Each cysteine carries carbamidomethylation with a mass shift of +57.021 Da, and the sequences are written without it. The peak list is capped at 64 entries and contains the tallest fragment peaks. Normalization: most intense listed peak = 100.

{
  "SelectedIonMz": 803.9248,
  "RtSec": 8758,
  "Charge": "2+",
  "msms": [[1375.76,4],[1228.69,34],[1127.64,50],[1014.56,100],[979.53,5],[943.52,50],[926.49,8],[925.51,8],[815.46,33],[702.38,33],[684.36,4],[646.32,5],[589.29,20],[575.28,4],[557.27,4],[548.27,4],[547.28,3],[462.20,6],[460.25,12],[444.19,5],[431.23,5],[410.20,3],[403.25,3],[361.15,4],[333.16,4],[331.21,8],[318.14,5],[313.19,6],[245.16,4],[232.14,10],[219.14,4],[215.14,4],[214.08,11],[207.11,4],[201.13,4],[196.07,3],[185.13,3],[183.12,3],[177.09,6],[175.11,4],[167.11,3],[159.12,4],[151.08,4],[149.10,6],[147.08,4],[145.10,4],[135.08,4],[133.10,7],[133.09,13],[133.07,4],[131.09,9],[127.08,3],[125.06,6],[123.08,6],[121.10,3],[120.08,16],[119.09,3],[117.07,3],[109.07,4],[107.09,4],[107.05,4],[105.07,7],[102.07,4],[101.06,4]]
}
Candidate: GSSFTLAQLIEEVGR
Confidence in the match: very high, 99%
Molecular formula: C70H115N19O24
Theoretical neutral mass: 1605.8362 Da
Precursor mass error: -0.7 ppm
Intensity explained: 69%
Bond coverage: 11 of 14
Protein: Uncharacterized protein YNR040W (YNR040W, P53736)
Location: 12-26
Species: Saccharomyces cerevisiae
Labelled peaks: 232.14 [y2 +GR]; 331.21 [y3 +V]; 460.25 [y4 +E]; 589.29 [y5 +E]; 702.38 [y6 +I]; 815.46 [y7 +L]; 943.52 [y8 +Q]; 1014.56 [y9 +A]; 1127.64 [y10 +L]; 1228.69 [y11 +T]; 1375.76 [y12 +F]; 925.51 [y8-H2O]; 926.49 [y8-NH3]; 214.08 [b3-H2O]; 361.15 [b4-H2O]; 462.20 [b5-H2O]; 575.28 [b6-H2O]; 646.32 [b7-H2O]; 185.13 [int. LA]; 215.14 [int. TL]; 313.19 [int. LAQ]; 120.08 [imm(F)]

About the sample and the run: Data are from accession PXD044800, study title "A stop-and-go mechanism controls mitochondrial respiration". Sample species: Saccharomyces cerevisiae. Sample details: material: mitochondria. Peptides were generated by digestion with trypsin. Analysis was carried out on Orbitrap Exploris 480.